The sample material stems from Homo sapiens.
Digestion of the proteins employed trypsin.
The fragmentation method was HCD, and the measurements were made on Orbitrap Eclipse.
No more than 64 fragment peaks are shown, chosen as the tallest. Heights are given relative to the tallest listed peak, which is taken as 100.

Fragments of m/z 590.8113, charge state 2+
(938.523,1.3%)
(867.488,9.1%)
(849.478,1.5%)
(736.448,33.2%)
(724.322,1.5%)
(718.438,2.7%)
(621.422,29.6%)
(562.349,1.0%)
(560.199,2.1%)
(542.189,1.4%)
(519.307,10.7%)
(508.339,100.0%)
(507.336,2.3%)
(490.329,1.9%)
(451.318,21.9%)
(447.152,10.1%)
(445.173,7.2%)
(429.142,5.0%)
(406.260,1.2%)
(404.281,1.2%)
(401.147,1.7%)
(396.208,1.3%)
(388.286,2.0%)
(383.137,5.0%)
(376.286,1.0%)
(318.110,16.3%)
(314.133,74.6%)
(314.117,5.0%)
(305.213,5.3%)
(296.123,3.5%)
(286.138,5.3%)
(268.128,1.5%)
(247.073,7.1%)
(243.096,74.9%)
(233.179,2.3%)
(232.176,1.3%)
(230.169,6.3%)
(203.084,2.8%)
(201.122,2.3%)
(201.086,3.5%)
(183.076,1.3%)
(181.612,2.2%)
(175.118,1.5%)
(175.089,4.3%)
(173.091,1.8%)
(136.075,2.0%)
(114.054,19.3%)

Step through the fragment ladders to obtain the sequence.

The precursor sits at m/z 590.8113 with charge 2+, so the neutral mass is 1179.608 Da.

Beginning at water plus a proton (19.018), read the y ions from the C-terminus:
y1 451.318: +432.300 = K(+304.21)
y2 508.339: +57.021 = G
y3 621.422: +113.083 = L/I
y4 736.448: +115.026 = D
y5 867.488: +131.040 = M
y6 938.523: +71.035 = A
From: last y ion; to: whole peptide (MH+); difference: 242.09 = a gap that fits N + Q (order open)

We read the b series from the N-terminus, starting from a proton (1.007):
b1 114.054: +113.047 = A with the terminal +42.01
b2 243.096: +129.042 = E
b3 314.133: +71.037 = A
b4 445.173: +131.040 = M
b5 560.199: +115.026 = D
Step from the last b ion to MH+ less water: 602.41 = a gap, not read here

Peptide matched to the spectrum: (+42.01)-AEAMDLGK(+304.21), computed mass 1179.613 Da. The mass differences alone cannot distinguish L from I.

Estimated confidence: near certain, 99%
Fragment annotation: 451.318 = y1 | 508.339 = y2 | 621.422 = y3 | 736.448 = y4 | 867.488 = y5 | 938.523 = y6 | 114.054 = b1 | 243.096 = b2 | 314.133 = b3 | 445.173 = b4 | 560.199 = b5 | 490.329 = y2-H2O | 718.438 = y4-H2O | 849.478 = y5-H2O | 296.123 = b3-H2O | 542.189 = b5-H2O | 286.138 = a3 | 173.091 = internal EA-CO | 175.089 = internal AM-CO | 183.076 = internal EA-H2O | 201.086 = internal EA | 203.084 = internal AM | 247.073 = internal MD | 318.110 = internal AMD | 447.152 = internal EAMD | 305.213 = whole tag